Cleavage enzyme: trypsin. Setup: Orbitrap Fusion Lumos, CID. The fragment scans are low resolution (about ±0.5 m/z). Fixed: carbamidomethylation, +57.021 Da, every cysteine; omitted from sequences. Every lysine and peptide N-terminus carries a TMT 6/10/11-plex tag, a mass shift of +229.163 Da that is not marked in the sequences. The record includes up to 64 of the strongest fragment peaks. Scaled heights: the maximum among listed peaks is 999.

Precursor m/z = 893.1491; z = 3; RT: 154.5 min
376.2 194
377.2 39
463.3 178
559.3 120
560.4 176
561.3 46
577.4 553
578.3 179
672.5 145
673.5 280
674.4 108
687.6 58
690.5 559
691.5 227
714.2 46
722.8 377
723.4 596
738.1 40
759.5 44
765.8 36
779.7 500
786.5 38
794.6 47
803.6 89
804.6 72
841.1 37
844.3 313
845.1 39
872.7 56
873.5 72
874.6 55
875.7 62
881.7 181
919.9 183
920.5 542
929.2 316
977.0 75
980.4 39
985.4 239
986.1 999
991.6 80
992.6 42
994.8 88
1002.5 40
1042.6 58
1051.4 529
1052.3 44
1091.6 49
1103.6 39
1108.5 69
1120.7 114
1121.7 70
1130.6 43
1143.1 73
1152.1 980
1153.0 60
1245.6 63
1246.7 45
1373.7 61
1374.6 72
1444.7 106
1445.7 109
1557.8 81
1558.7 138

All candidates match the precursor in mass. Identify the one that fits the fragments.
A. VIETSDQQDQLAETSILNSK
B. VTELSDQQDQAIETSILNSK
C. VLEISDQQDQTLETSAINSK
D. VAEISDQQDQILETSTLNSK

Pick B, VTELSDQQDQAIETSILNSK.

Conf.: 99%
Annotated peaks: 1152.1 (b19++) | 690.5 (y4) | 577.4 (y3) | 1051.4 (b17++) | 779.7 (b12++) | 722.8 (b11++) | 929.2 (b15-H2O++) | 844.3 (b13++) | 673.5 (y4-NH3) | 985.4 (b7-NH3 or b16-H2O++) | 691.5 (y4 isotope) | 376.2 (y1) | 578.3 (y3 isotope) | 463.3 (y2) | 560.4 (y3-NH3) | 672.5 (b4 or y4-H2O) | 559.3 (b3) | 1120.7 (y8) | 1445.7 (b11 isotope) | 674.4 (y4-NH3 isotope) | 1444.7 (b11) | 803.6 (y5) | 994.8 (b16++ or y16-H2O++) | 1557.8 (b12) | 991.6 (y7) | 873.5 (y6-NH3) | 1121.7 (y8 isotope) | 1245.6 (b9) | 1373.7 (b10) | 687.6 (b10++) | 561.3 (y3-NH3 isotope) | 1246.7 (b9 isotope) | 759.5 (b5) | 1130.6 (b8) | 992.6 (y7 isotope) | 1002.5 (b7) | 377.2 (y1 isotope) | 1103.6 (y8-NH3) | 786.5 (y5-NH3)